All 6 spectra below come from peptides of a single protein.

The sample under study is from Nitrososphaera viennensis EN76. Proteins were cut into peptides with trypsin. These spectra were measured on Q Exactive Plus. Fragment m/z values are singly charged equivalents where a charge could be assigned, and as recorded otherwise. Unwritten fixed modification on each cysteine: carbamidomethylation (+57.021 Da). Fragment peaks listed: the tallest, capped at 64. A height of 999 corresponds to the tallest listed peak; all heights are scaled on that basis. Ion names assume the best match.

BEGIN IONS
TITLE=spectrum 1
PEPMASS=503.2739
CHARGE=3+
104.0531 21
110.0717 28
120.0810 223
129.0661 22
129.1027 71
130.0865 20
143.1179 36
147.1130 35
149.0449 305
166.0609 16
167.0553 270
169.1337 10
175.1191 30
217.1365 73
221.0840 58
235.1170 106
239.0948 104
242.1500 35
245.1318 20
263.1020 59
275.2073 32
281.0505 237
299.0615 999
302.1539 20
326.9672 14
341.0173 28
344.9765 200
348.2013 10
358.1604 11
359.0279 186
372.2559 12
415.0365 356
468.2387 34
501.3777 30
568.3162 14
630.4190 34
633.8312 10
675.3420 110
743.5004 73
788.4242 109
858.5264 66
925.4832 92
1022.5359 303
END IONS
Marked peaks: 175.1191 (y1 +R) | 675.3420 (y6) | 788.4242 (y7 +L) | 925.4832 (y8 +H) | 1022.5359 (y9 +P) | 568.3162 (y10^2 +L) | 633.8312 (y11^2 +M) | 129.0661 (b2 +AG) | 242.1500 (b3 +I) | 104.0531 (imm M) | 110.0717 (imm H)
Proposed peptide: AGIMLPHLGENVTR
Confidence: confident
Competing matches: -

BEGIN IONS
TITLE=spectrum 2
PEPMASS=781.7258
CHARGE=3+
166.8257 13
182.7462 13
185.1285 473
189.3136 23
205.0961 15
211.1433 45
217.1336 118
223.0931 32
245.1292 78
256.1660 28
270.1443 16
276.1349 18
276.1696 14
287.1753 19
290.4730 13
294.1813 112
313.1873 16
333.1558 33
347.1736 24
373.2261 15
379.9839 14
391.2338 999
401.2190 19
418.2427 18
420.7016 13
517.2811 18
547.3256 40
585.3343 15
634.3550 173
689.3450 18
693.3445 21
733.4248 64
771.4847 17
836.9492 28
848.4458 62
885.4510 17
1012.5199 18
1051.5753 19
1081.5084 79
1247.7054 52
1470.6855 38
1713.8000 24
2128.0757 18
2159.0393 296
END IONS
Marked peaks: 294.1813 (y2 +FK) | 391.2338 (y3 +P) | 547.3256 (y5 +GV) | 634.3550 (y6 +S) | 733.4248 (y7 +V) | 848.4458 (y8 +D) | 1713.8000 (y15) | 2159.0393 (y20) | 185.1285 (b2 +AI) | 256.1660 (b3 +A) | 313.1873 (b4 +G) | 517.2811 (b6 +FG) | 276.1696 (y2-H2O) | 373.2261 (y3-H2O) | 205.0961 (int. GF) | 217.1336 (int. PF-CO) | 245.1292 (int. PF) | 276.1349 (int. AGF) | 333.1558 (int. AGFG) | 401.2190 (int. GVPF)
Proposed peptide: AIAGFGLGWSKDEYDVSGVPFK
Confidence: confident
Competing matches: -

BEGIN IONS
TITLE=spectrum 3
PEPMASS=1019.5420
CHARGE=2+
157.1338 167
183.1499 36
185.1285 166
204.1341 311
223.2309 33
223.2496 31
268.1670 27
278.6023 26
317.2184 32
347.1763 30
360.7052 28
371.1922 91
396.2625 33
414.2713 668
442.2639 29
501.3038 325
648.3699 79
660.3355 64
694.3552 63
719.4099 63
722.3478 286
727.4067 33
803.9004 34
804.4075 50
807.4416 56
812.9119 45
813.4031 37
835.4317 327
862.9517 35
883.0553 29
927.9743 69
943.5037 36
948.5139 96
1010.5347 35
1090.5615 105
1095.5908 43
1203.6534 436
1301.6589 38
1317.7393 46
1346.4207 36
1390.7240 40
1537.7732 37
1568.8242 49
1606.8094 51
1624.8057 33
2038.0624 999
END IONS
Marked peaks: 204.1341 (y2 +GK) | 317.2184 (y3 +I) | 414.2713 (y4 +P) | 501.3038 (y5 +S) | 648.3699 (y6 +F) | 719.4099 (y7 +A) | 943.5037 (y9 +SH) | 1090.5615 (y10 +F) | 1203.6534 (y11 +I) | 727.4067 (y13^2 +HI) | 1568.8242 (y14 +D) | 862.9517 (y16^2 +GV) | 185.1285 (b2 +AI) | 371.1922 (b4 +EG) | 722.3478 (b7 +VDH) | 835.4317 (b8 +I) | 948.5139 (b9 +I) | 1095.5908 (b10 +F) | 660.3355 (b12^2 +SH) | 1390.7240 (b13 +A) | 1537.7732 (b14 +F) | 1624.8057 (b15 +S) | 812.9119 (b15^2) | 396.2625 (y4-H2O) | 1301.6589 (b12-H2O) | 1606.8094 (b15-H2O) | 803.9004 (b15-H2O^2) | 157.1338 (a2) | 694.3552 (a7) | 807.4416 (a8) | 1010.5347 (precursor-H2O^2) | 268.1670 (int. PIG) | 804.4075 (b15-H2O^2 M+1)
Proposed peptide: AIEGVDHIIFSHAFSPIGK
Confidence: confident
Competing matches: -

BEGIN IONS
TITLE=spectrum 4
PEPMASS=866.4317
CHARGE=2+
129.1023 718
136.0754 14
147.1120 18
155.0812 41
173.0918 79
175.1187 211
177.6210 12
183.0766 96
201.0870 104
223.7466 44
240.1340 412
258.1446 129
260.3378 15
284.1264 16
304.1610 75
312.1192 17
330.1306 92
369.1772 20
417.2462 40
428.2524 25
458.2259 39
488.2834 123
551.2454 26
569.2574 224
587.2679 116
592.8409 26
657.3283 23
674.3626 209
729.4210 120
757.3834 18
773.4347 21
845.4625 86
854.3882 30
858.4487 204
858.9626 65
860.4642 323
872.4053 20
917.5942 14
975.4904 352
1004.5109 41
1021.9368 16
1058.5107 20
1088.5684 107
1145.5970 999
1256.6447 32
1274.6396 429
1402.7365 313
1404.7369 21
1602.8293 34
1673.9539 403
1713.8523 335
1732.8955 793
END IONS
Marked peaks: 175.1187 (y1 +R) | 304.1610 (y2 +E) | 417.2462 (y3 +L) | 488.2834 (y4 +A) | 674.3626 (y5 +W) | 773.4347 (y6 +V) | 860.4642 (y7 +S) | 975.4904 (y8 +D) | 1088.5684 (y9 +L) | 1145.5970 (y10 +G) | 1274.6396 (y11 +E) | 1402.7365 (y12 +K) | 1602.8293 (y14 +AE) | 201.0870 (b2 +EA) | 330.1306 (b3 +E) | 458.2259 (b4 +K) | 587.2679 (b5 +E) | 872.4053 (b8 +GLD) | 1058.5107 (b10 +SV) | 183.0766 (b2-H2O) | 312.1192 (b3-H2O) | 569.2574 (b5-H2O) | 854.3882 (b8-H2O) | 173.0918 (a2) | 240.1340 (int. EK-H2O) | 258.1446 (int. EK) | 428.2524 (int. KEGL)
Proposed peptide: EAEKEGLDSVWALER
Confidence: confident
Competing matches: -

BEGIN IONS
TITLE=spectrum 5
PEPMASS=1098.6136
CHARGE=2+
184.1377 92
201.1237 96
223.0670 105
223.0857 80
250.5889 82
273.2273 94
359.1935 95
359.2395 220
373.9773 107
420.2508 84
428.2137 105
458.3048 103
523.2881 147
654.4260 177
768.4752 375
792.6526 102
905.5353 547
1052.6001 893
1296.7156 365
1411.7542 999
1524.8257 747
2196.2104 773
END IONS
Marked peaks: 359.2395 (y3 +LAR) | 458.3048 (y4 +V) | 654.4260 (y6 +PV) | 768.4752 (y7 +N) | 905.5353 (y8 +H) | 1052.6001 (y9 +F) | 1296.7156 (y11 +ML) | 1411.7542 (y12 +D) | 1524.8257 (y13 +I) | 201.1237 (b2 +IS) | 2196.2104 (precursor) | 359.1935 (int. SLGT)
Proposed peptide: ISLGTSIIDMLFHNPVVLAR
Confidence: confident
Competing matches: -

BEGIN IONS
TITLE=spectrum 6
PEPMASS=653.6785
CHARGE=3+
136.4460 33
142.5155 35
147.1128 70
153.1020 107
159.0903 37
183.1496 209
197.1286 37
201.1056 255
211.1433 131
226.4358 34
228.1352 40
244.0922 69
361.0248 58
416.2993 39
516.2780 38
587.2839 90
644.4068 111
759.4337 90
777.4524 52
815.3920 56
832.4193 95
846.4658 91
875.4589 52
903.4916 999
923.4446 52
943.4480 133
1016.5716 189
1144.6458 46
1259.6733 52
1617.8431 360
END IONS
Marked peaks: 147.1128 (y1 +K) | 416.2993 (y3 +RL) | 644.4068 (y5 +ID) | 759.4337 (y6 +D) | 846.4658 (y7 +S) | 903.4916 (y8 +G) | 1016.5716 (y9 +I) | 1617.8431 (y15) | 211.1433 (b2 +LP) | 587.2839 (b6) | 815.3920 (b8 +ID) | 943.4480 (b9 +Q) | 183.1496 (a2) | 244.0922 (int. DQ)
Proposed peptide: LPMSGTIDQIGSDIDRLK
Confidence: confident
Competing matches: -

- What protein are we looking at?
  Luciferase-like monooxygenase family protein (NVIE_023720, A0A060HU45).

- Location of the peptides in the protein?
  AGIMLPHLGENVTR (3-16), EAEKEGLDSVWALER (25-39), ISLGTSIIDMLFHNPVVLAR (82-101), AIAGFGLGWSKDEYDVSGVPFK (114-135), LPMSGTIDQIGSDIDRLK (263-280), AIEGVDHIIFSHAFSPIGK (281-299).

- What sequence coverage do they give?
  Sequence coverage is 34% (108 of 316 residues).